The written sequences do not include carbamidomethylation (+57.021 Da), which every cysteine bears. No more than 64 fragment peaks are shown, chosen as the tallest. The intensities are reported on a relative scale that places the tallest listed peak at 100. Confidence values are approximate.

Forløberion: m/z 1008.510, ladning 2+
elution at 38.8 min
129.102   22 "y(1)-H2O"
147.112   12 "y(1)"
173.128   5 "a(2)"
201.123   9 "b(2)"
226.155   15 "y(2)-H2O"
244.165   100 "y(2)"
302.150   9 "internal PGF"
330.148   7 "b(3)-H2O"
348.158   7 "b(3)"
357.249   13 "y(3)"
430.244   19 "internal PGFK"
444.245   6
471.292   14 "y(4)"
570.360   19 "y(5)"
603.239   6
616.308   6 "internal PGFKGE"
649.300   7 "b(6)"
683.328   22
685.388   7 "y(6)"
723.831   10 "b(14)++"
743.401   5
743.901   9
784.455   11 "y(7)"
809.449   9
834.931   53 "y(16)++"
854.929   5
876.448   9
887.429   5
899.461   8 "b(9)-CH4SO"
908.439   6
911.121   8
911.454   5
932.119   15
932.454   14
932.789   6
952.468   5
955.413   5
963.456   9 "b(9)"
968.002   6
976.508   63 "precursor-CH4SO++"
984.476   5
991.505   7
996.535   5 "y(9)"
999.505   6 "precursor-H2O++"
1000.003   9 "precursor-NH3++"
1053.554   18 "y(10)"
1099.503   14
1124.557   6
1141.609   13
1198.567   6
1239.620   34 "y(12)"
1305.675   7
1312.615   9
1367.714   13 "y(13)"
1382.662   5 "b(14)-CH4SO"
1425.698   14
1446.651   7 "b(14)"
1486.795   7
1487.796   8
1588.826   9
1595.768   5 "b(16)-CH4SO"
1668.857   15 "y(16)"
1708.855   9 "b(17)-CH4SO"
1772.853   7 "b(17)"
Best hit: ISM(+15.99)PGFKGEGPDVDVNLPK, high
Modified residues: oxidation on M3; Calculated mass: 2015.0034 Da; Explained intensity: 69%; Bond coverage: 13 of 18; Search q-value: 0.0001; Source protein: Neuroblast differentiation-associated protein AHNAK (AHNAK, Q09666); Taxon: Homo sapiens; Observed mass: 2015.005 Da; Order taken from the database: I1-S2, P4-F6, G8-E9, P11-D12

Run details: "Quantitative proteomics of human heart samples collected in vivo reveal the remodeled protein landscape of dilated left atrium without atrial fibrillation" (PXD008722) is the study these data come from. This sample is of Homo sapiens origin. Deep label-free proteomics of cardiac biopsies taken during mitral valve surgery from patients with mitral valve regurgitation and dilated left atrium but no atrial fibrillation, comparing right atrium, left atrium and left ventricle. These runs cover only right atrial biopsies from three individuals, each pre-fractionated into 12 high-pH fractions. The sample: material: right atrium biopsy; clinical group: mitral valve regurgitation; fraction: 9. The digest was prepared with trypsin. MS2 spectra: HCD, acquired on Q Exactive.